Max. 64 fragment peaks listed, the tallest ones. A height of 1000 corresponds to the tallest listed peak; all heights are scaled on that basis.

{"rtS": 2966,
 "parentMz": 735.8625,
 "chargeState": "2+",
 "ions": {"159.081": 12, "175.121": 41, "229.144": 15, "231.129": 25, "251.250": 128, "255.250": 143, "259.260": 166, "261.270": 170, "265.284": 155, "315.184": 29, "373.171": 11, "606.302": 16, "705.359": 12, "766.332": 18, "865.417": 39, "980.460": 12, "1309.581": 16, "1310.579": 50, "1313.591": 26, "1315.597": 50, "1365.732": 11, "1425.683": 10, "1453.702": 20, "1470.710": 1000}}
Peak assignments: y1 +R (175.121); y7 (865.417); b3 +[TMTpro]-GED (606.302); b4 +C[Carbamidomethyl] (766.332); b6 +LT (980.460); precursor (1470.710)
Best match: [TMTpro]-GEDC[Carbamidomethyl]LTSQTR (confidence 90%)
Modifications: a TMTpro tag on the N-terminus and carbamidomethylation on C4; Elemental formula: C52[13C]7H100N16[15N]2O23S; Monoisotopic mass: 1469.7105 Da; Mass error: -0.0 ppm; Share of listed intensity explained: 52%; Bonds covered: 4 of 9; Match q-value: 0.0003; Order not shown by the fragments: G1-D3, L5-T6, S7-T9

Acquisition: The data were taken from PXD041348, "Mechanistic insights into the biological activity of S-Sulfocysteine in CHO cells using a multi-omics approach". Sample origin: Cricetulus griseus. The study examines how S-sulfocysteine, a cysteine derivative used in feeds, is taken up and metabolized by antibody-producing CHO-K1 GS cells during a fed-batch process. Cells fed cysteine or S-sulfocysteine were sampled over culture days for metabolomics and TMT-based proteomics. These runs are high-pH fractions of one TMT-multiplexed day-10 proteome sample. Experimental condition: run type: fraction series; strain: CHO-K1 GS; material: cells; extract: tryptic peptides, high pH reversed-phase fraction; fraction: fraction 1. The proteins were cleaved with trypsin. Mass spectrometer used: timsTOF Pro.